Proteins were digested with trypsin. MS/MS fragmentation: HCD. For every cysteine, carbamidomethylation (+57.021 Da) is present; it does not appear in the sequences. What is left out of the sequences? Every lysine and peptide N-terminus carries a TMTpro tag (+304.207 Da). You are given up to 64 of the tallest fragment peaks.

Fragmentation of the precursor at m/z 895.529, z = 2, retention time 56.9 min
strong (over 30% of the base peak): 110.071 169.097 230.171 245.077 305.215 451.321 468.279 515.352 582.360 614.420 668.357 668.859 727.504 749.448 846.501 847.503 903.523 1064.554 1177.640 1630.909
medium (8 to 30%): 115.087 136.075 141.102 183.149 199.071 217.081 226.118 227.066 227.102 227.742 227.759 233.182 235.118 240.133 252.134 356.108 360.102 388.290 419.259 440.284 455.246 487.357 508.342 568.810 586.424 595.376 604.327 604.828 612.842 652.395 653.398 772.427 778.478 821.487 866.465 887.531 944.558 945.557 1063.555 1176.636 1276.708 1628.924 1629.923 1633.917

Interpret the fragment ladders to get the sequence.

For precursor m/z 895.529 and charge 2+: neutral mass 1789.043 Da.

y ladder, read from the C-terminal end, beginning with water plus a proton (19.018):
y1 451.321: +432.303 = K(+304.21)
y2 508.342: +57.021 = G
y3 595.376: +87.034 = S
y4 652.395: +57.019 = G
y5 749.448: +97.053 = P
y6 846.501: +97.053 = P
y7 903.523: +57.022 = G
y8 1063.555: +160.032 = C(+57.02)
y9 1176.636: +113.081 = L/I
Beyond the last y ion, up to the whole peptide (MH+): 613.41 = unidentified residues

b series read N-terminus first; origin at a proton (1.007):
b2 515.352: +514.345 = a gap that may be L/I + P, after taking off the terminal +304.21 (this step gives no order)
b3 614.420: +99.068 = V
b4 727.504: +113.084 = L/I
b5 887.531: +160.027 = C(+57.02)
b6 944.558: +57.027 = G

Putting the steps together: <gap 514.345>VLCGPPGSGK. This is not a full sequence. Any L could be I.

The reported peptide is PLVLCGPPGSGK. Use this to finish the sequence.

- [+304.2071]-PL: calculated 514.344, observed 514.345
Whole peptide: calculated 1789.042 Da, measured 1789.043.

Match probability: 99%
Fragment matches: internal GPP at 252.13; cleaved tag at 305.22; y1 at 451.32; a2 at 487.36; y2 at 508.34; b2 at 515.35; a3 at 586.42; y3 at 595.38; b3 at 614.42; y4 at 652.40; b4 at 727.50; y5 at 749.45; y6 at 846.50; y6 isotope at 847.50; b5 at 887.53; y7 at 903.52; b6 at 944.56; y8 at 1063.56; y8 isotope at 1064.55; y9 at 1176.64